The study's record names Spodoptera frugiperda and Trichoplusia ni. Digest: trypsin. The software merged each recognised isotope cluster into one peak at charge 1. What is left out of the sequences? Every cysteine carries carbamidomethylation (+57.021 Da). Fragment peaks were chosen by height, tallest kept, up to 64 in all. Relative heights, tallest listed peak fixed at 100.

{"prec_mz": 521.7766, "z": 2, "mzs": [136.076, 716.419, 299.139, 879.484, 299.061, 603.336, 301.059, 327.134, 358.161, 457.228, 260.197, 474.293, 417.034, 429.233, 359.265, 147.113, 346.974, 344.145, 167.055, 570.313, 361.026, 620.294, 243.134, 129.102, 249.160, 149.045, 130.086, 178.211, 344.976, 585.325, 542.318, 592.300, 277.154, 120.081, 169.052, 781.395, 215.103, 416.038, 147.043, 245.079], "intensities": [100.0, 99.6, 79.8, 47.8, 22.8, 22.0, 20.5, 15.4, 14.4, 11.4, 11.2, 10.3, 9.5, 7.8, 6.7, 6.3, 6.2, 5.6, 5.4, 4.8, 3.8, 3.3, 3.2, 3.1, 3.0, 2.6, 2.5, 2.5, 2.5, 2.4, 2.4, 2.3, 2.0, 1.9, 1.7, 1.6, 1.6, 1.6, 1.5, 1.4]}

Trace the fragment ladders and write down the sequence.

The precursor at m/z 521.7766, charge 2+, has a neutral mass of 1041.539 Da.

y ladder from the C-terminus, baseline water + proton = 19.018:
y1 147.113: +128.095 = K
y2 260.197: +113.084 = L/I
y3 359.265: +99.068 = V
y4 474.293: +115.028 = D
y5 603.336: +129.043 = E
y6 716.419: +113.083 = L/I
y7 879.484: +163.065 = Y
Step from the final y ion to the whole peptide (MH+): 163.06 = Y

The matched peptide reads YYLEDVLK and has a calculated mass of 1041.538 Da. The mass differences alone cannot distinguish L from I.

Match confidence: very high
Peak annotations:
mz,ion
147.113,y1+
260.197,y2+
359.265,y3+
474.293,y4+
603.336,y5+
716.419,y6+
879.484,y7+
327.134,b2+
129.102,y1-H2O+
130.086,y1-NH3+
585.325,y5-H2O+
299.139,a2+
215.103,internal DV
243.134,internal LE
245.079,internal ED
249.160,internal YL-CO
277.154,internal YL
344.145,internal EDV
358.161,internal LED
457.228,internal LEDV
136.076,Y immonium